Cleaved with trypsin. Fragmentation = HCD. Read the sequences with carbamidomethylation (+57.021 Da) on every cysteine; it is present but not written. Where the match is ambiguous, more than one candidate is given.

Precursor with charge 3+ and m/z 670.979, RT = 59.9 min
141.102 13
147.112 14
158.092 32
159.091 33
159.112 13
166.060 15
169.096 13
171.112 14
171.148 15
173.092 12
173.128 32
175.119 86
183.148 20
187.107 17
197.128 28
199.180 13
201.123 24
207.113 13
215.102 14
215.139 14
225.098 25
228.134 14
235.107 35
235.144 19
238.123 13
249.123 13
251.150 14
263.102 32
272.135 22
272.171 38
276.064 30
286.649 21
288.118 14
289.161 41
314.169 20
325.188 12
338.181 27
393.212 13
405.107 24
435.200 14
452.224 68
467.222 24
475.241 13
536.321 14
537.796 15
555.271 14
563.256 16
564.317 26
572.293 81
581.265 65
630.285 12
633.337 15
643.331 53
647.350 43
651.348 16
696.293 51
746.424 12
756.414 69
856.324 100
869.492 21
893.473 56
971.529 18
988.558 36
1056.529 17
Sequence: VDVIHSLEYVCDEYGGR, probability 99%
Chemical formula: C87H131N23O30S | Calculated monoisotopic mass: 2009.9153 Da | Bonds covered: 12 of 16 | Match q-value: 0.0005 | Neutral mass: 2009.915 Da
Peak assignments: 175.12 y1, 289.16 y3, 452.22 y4, 581.27 y5, 696.29 y6, 856.32 y7, 215.10 b2, 314.17 b3, 564.32 b5, 651.35 b6, 893.47 b8, 1056.53 b9, 158.09 y1-NH3, 272.14 y3-NH3, 435.20 y4-NH3, 563.26 y5-H2O, 633.34 b6-H2O, 746.42 b7-H2O, 187.11 a2, 536.32 a5, 338.18 int. IHS, 405.11 int. CDE, 467.22 int. HSLE